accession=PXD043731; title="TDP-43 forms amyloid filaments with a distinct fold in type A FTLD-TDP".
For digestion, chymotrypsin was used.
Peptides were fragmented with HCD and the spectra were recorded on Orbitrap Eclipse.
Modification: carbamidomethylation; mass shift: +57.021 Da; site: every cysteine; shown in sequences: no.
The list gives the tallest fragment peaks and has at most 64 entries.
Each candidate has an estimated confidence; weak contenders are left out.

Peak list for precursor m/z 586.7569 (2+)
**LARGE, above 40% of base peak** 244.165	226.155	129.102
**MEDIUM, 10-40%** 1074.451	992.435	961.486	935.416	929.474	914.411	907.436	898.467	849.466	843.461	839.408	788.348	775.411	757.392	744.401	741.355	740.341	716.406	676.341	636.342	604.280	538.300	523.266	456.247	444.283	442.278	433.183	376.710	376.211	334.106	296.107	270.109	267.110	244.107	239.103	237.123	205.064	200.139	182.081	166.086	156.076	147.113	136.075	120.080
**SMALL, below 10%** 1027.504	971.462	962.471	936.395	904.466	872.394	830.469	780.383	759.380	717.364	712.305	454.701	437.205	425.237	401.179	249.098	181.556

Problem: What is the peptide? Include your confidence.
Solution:
1. M[+15.9949]GEVM[+15.9949]REAAF - 99%

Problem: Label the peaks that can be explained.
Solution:
imm F: 120.080
y1: 166.086
b2: 205.064
y2: 237.123
b3-CH4SO: 270.109
b3: 334.106
y4: 437.205
y6-CH4SO: 676.341
y6: 740.341
y7-CH4SO: 775.411
y7: 839.408
b8-CH4SO: 872.394
b8: 936.395

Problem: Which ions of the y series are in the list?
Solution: y1, y2, y4, y6 and y7.

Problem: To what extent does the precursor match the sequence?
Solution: We calculate m/z 586.7574, so the error is -0.8 ppm.